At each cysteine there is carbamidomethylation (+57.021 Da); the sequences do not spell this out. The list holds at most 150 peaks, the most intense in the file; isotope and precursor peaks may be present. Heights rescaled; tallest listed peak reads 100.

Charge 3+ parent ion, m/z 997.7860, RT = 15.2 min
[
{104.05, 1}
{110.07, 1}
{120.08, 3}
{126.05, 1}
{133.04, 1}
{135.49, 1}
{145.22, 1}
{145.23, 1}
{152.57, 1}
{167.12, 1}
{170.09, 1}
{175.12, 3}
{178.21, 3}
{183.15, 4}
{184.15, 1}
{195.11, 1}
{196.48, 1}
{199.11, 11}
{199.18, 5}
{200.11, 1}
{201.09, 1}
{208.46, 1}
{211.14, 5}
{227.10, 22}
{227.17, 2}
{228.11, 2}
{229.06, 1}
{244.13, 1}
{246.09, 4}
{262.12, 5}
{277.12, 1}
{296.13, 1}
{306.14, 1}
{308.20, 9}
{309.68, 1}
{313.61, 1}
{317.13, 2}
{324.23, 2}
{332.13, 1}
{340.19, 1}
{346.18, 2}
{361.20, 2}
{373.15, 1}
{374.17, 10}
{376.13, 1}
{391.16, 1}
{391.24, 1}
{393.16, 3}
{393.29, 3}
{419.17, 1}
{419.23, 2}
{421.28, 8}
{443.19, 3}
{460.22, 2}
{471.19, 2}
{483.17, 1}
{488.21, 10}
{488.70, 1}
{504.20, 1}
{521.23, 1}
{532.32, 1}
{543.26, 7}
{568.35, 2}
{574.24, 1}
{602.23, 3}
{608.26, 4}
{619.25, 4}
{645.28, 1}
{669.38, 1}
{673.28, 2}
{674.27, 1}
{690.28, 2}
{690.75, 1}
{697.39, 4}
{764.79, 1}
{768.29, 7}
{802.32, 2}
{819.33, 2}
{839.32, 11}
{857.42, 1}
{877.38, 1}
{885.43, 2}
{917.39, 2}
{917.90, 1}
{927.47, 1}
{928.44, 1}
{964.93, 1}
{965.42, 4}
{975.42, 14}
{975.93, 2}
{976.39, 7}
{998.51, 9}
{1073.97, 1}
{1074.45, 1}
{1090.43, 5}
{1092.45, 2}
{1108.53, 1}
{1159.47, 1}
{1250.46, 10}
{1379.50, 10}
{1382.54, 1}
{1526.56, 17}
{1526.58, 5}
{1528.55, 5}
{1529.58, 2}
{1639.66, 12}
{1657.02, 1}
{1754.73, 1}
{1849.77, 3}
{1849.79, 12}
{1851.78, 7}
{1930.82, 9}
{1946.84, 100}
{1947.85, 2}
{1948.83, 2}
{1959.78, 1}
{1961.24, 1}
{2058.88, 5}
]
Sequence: LLPEFNMAEPPLIFECNHACSCWR
Probability correct: 55%
Other candidates: LLPEFNMAEPPLLFECNHACSCWR (prob. 40%)
Neutral mass: 2990.336 Da
Matched peaks, taking the likeliest candidate: y(1) (175.12), y(2) (361.20), y(3) (521.23), y(4) (608.26), y(5) (768.29), y(6) (839.32), y(7) (976.39), y(7)(2+) (488.70), y(8) (1090.43), y(9) (1250.46), y(10) (1379.50), y(11) (1526.58), y(12) (1639.66), y(14) (1849.79), y(15) (1946.84), y(17)(2+) (1073.97), b(2) (227.17), b(3) (324.23), y(3)-17 (504.20), y(5)-17(2+) (376.13), y(15)-18(2+) (964.93), y(15)-17(2+) (965.42), y(16)-17 (2058.88), a(2) (199.18), internal PP-28 (167.12), internal LP-28 (183.15), internal PP (195.11), internal PE-28 (199.11), internal AE (201.09), internal LP (211.14), internal PE (227.10), internal NM (246.09), internal FN (262.12), internal EF (277.12), internal PPL (308.20), internal NMA (317.13), internal MAE (332.13), internal LPE (340.19), internal EFN-18 (373.15), internal PEF (374.17), internal EFN (391.16), internal FNM (393.16), internal PPLI (421.28), internal CNHA (483.17), internal PEFN (488.21), internal PPLIF (568.35), internal PEFNM (619.25), internal PPLIFE (697.39), imm(M) (104.05), imm(H) (110.07), imm(F) (120.08), imm(C(cam)) (133.04), internal LP-28 iso1 (184.15), internal PE iso1 (228.11), y(15) iso1 (1947.85)

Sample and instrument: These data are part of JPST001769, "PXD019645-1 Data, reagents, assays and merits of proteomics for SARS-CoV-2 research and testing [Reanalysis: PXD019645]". The data also served to build spectral libraries for DIA and PRM assays of SARS-CoV-2 proteins. Proteins were subjected to digestion with trypsin. MS used: Orbitrap Fusion Lumos.